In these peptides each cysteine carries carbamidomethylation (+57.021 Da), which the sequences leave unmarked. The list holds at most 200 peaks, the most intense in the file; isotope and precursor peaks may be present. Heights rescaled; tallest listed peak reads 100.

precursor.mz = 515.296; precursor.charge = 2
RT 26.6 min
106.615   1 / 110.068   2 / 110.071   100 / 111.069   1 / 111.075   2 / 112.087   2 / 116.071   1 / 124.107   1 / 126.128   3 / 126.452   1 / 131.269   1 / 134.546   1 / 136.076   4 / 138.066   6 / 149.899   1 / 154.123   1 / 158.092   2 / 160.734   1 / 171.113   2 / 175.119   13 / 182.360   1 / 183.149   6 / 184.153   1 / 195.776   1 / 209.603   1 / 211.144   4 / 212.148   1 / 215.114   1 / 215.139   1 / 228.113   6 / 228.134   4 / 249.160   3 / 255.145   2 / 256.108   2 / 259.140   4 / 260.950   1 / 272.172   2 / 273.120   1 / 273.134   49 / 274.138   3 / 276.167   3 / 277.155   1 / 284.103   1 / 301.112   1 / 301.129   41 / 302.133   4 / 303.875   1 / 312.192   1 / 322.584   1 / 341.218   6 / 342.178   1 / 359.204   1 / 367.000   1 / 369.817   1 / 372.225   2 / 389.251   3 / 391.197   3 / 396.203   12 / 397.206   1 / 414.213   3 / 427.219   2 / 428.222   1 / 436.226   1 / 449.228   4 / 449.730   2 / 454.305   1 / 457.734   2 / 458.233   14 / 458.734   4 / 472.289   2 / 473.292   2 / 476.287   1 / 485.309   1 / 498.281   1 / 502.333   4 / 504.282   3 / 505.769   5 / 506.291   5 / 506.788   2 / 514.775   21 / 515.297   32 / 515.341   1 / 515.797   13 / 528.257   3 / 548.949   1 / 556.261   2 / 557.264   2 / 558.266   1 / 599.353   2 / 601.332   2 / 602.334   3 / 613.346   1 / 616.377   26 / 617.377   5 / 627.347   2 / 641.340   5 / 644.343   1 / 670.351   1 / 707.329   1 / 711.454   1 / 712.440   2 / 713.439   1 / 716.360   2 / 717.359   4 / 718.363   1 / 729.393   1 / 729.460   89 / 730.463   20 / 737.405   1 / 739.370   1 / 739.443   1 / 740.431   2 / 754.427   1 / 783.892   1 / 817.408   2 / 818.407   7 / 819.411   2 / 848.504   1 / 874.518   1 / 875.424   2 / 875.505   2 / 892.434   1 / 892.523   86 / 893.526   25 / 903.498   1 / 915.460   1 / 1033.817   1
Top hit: HYINLITR (confidence 99%)
Elemental formula: C47H76N14O12
Share of listed intensity explained: 79%
Bond coverage: 7 of 7
Order not shown by the fragments: none
Peak annotations: y1 = 175.119; y2 = 276.167; y3 = 389.251; y4 = 502.333; y5 = 616.377; y6 = 729.460; y7 = 892.523; b2 = 301.129; b3 = 414.213; b4 = 528.257; b5 = 641.340; b6 = 754.427; y1-17 = 158.092; y2-17 = 259.140; y3-17 = 372.225; y4-17 = 485.309; y5-17 = 599.353; y6-18 = 711.454; y6-17 = 712.440; y7-18 = 874.518; y7-17 = 875.505; b3-18 = 396.203; a2 = 273.134; a5 = 613.346; precursor-18^2 = 506.291; precursor^2 = 515.297; internal IT = 215.139; internal IN = 228.134; internal YI-28 = 249.160; internal YI = 277.155; internal INL = 341.218; internal YIN = 391.197; internal INLI = 454.305; internal YINL = 504.282; imm(H) = 110.071; imm(R-17) = 112.087; imm(Y) = 136.076; imm(H) isotope = 111.075; a2 isotope = 274.138; b2 isotope = 302.133; b3-18 isotope = 397.206; precursor^2 isotope = 515.797; y5 isotope = 617.377; y6-17 isotope = 713.439; y6 isotope = 730.463; y7 isotope = 893.526

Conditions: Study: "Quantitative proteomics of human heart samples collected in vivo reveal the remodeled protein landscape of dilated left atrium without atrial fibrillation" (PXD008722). The specimen is from Homo sapiens. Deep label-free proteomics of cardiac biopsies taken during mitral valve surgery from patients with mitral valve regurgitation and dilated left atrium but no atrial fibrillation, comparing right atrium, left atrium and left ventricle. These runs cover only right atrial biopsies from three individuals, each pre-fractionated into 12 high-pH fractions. Experimental condition: material: right atrium biopsy; clinical group: mitral valve regurgitation; fraction: 5. The sample was digested using trypsin. Acquisition details: instrument Q Exactive, fragmentation HCD.